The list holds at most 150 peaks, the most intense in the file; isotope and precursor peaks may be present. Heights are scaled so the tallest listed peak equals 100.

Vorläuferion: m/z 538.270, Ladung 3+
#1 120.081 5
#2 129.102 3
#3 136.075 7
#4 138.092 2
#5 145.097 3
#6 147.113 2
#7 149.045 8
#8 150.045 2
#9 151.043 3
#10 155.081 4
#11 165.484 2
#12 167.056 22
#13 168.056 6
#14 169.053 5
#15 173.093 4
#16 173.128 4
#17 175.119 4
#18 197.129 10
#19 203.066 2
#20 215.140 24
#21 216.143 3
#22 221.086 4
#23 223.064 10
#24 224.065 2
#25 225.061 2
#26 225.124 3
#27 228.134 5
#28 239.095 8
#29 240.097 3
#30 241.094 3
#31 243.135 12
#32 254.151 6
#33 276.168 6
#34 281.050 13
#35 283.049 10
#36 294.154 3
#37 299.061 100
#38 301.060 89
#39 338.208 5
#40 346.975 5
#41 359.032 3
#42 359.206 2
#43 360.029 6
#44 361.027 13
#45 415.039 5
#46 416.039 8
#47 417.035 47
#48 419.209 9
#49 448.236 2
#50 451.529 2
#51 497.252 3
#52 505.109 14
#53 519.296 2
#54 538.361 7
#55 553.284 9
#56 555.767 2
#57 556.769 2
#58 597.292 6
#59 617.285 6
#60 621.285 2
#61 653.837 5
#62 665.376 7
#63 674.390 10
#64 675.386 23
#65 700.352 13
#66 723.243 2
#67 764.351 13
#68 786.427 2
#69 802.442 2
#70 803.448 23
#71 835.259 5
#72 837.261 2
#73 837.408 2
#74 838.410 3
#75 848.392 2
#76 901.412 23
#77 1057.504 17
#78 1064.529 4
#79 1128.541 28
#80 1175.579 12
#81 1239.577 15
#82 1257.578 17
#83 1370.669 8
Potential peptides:
1. ELLEAGVHFGHM[Oxidation]TR (near certain, 99%)
Chemical formula: C70H109N21O21S; Cleavages seen: 9 of 13; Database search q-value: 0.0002; Organism: Flavobacterium johnsoniae
Annotated peaks: 120.081 -> immonium F, 175.119 -> y1, 215.140 -> a2, 216.143 -> a2 isotope, 225.124 -> b2-H2O, 228.134 -> int. AGV, 243.135 -> b2, 276.168 -> y2, 338.208 -> b3-H2O, 359.206 -> y3-CH4SO, 553.284 -> y5-CH4SO, 555.767 -> y10-H2O^2, 617.285 -> y5, 700.352 -> y6-CH4SO, 764.351 -> y6, 901.412 -> y7, 1057.504 -> y9, 1128.541 -> y10, 1239.577 -> y11-H2O, 1257.578 -> y11, 1370.669 -> y12

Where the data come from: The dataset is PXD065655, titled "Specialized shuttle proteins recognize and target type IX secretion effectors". Derived from Flavobacterium johnsoniae. The sample: strain: CJ1827 (streptomycin-resistant derivative of ATCC 17061); material: cell lysate; medium: Casitone Yeast Extract (CYE); extract: anti-GFP co-immunoprecipitation after DSSO cross-linking. Digestion protease: trypsin. Instrument for these spectra: Q Exactive Plus. Processing: isotope clusters collapsed and converted to charge 1; other peaks left as measured.